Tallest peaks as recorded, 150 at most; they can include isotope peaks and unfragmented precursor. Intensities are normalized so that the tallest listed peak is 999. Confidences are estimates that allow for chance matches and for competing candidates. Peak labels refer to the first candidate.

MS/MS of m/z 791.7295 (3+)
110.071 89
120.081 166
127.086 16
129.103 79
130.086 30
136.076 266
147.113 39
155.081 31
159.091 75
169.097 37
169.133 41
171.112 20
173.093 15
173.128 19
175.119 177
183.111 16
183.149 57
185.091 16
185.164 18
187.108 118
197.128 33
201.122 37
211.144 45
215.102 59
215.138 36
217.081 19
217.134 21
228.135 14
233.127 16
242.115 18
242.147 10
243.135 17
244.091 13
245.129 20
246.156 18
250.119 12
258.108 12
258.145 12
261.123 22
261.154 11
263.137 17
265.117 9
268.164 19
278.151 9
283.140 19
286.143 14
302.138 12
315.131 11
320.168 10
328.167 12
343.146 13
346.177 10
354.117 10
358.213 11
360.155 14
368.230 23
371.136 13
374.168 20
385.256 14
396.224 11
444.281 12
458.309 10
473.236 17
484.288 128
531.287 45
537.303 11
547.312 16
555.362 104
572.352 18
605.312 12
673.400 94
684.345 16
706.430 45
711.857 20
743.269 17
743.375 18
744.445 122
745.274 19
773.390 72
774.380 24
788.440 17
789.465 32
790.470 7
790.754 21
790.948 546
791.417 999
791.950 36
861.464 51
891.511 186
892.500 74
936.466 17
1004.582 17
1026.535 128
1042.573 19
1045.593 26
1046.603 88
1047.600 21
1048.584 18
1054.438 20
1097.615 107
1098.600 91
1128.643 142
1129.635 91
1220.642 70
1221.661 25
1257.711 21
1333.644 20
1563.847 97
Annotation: 175.119 y1 +R, 246.156 y2 +A, 458.309 y4 +VI, 572.352 y5 +N, 673.400 y6 +T, 744.445 y7 +A, 891.511 y8 +F, 1004.582 y9 +I, 243.135 b2 +LE, 1054.438 b9, 215.138 a2, 315.131 int. AQD, 120.081 Imm-F, 136.076 Imm-Y
Likeliest peptide: LEAQDGYNYVTDIFATNVIAR (confidence 0.99)
Mods: none
Elemental formula: C106H161N27O35
Intensity explained: 20%
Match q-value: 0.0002
Protein: Uncharacterized protein LOC724520 isoform X1 (LOC724520, A0A7M7MNK0)
Protein positions: 1063-1083

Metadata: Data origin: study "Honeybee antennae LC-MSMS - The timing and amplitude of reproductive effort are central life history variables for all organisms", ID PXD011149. Organism(s): Apis mellifera. Enzymatic digestion was performed using trypsin. Spectra were acquired on Q Exactive.